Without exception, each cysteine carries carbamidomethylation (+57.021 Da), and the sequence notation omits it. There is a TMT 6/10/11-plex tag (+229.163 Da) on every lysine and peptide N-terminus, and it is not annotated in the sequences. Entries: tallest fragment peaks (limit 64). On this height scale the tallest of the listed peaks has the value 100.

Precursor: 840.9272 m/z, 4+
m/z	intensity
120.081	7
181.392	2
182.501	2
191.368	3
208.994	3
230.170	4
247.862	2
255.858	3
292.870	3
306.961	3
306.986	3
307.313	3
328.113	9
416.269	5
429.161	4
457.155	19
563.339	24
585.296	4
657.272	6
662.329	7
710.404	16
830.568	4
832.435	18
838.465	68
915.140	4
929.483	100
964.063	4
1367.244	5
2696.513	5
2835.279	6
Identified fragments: 662.329: y5, 832.435: y7, 929.483: y8, 416.269: b2, 563.339: b3, 710.404: b4, 838.465: b5, 328.113: PDD internal, 429.161: SEDP internal, 457.155: PDDE internal, 657.272: PLDSED internal, 120.081: F immonium, 230.170: whole tag
Proposed peptide: VSFFQPDDEVVGILPLDSEDPGLCEVVR, very likely, 90%
Elemental formula: C147[13C]4H235N34[15N]O49S
Calculated monoisotopic mass: 3359.6798 Da
Explained intensity: 83%
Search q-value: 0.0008
Protein: Quinone oxidoreductase-like protein 1 (CRYZL1, O95825)
Measured neutral mass: 3359.680 Da
Residues the ladder does not order: V1-S2, P6-D20, G22-L23, C24-R28

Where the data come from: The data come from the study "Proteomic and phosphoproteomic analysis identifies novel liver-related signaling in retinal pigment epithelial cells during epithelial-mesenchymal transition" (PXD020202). The analysed material came from Homo sapiens. Recorded for this sample: strain: hiPSC-derived retinal pigment epithelium (from IMR-90 fibroblast iPSCs); material: cells. The digestion used trypsin. Spectra were acquired on Q Exactive. Fragment m/z values are singly charged equivalents where a charge could be assigned, and as recorded otherwise.